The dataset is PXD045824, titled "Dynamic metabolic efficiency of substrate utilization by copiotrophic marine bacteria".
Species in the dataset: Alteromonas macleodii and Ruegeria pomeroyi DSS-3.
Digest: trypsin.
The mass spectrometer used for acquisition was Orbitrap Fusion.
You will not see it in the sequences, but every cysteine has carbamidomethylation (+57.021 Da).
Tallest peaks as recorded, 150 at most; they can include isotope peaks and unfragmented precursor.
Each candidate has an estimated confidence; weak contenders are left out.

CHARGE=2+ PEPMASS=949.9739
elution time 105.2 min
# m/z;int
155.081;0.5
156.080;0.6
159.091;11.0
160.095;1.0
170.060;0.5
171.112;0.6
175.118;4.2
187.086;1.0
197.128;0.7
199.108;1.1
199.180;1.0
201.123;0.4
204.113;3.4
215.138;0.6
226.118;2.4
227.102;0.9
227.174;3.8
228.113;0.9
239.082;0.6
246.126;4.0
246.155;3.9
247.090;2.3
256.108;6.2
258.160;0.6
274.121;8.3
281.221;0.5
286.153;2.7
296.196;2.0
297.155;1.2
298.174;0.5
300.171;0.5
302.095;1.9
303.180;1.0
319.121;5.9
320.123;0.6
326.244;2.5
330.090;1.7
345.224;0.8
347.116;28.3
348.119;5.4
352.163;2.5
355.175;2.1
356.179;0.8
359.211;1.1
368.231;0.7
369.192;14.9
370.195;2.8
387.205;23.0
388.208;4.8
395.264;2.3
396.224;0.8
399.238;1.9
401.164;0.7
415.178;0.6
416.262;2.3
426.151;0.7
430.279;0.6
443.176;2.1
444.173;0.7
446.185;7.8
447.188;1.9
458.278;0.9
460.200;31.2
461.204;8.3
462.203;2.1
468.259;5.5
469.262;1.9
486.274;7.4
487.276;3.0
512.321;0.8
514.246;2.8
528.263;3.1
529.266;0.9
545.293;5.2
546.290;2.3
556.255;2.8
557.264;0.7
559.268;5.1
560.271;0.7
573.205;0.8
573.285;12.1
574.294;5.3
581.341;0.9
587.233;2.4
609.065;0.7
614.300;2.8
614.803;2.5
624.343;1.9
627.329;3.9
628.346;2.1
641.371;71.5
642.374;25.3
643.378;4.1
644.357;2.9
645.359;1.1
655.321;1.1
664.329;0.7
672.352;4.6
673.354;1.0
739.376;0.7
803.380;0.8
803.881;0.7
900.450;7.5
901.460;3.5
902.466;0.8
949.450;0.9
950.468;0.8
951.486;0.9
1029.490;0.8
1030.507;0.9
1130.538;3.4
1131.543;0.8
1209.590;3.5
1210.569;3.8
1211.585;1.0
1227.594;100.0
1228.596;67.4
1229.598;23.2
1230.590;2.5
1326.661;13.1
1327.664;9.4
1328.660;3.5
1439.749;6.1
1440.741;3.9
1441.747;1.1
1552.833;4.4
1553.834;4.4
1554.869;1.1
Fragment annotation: 175.118: y1 +R, 246.155: y2 +A, 345.224: y3 +V, 416.262: y4 +A, 641.371: y6 +PQ, 900.450: y9 +GSD, 1029.490: y10 +E, 1130.538: y11 +T, 1227.594: y12 +P, 614.300: y12++, 1326.661: y13 +V, 1439.749: y14 +L, 1552.833: y15 +L, 347.116: b2 +WC, 460.200: b3 +L, 573.285: b4 +L, 672.352: b5 +V, 399.238: y4-NH3, 624.343: y6-NH3, 739.376: y7-NH3, 1209.590: y12-H2O, 1210.569: y12-NH3, 655.321: y13-NH3++, 319.121: a2, 545.293: a4, 644.357: a5, 171.112: int AV, 197.128: int VP, 199.108: int PT, 199.180: int LL-CO, 226.118: int PQ, 227.174: int LL, 246.126: int CL-CO, 274.121: int CL, 297.155: int PQA, 298.174: int VPT, 326.244: int LLV, 387.205: int CLL, 396.224: int PQAV, 486.274: int CLLV, 587.233: int PTEGSD, 159.091: imm. W, 160.095: imm. W M+1, 320.123: a2 M+1, 348.119: b2 M+1, 388.208: int CLL M+1, 461.204: b3 M+1, 462.203: b3 M+2, 487.276: int CLLV M+1, 574.294: b4 M+1, 614.803: y12++ M+1, 642.374: y6 M+1, 643.378: y6 M+2, 645.359: a5 M+1, 673.354: b5 M+1, 901.460: y9 M+1, 902.466: y9 M+2, 1131.543: y11 M+1, 1228.596: y12 M+1, 1229.598: y12 M+2, 1327.664: y13 M+1, 1328.660: y13 M+2, 1440.741: y14 M+1, 1441.747: y14 M+2, 1553.834: y15 M+1
Possible peptides: {"WCLLVPTEGSDPQAVAR": "near certain"}
Modified residues: only the fixed ones | Chemical formula: C83H131N23O26S | Calculated mass: 1897.9356 Da | Precursor mass error: -1.3 ppm | Share of listed intensity explained: 83% | Bonds covered: 12 of 16 | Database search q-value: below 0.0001 | Protein match: prephenate dehydrogenase (SPO3176, Q5LNM7) | Location: 145-161 | Neutral mass: 1897.933 Da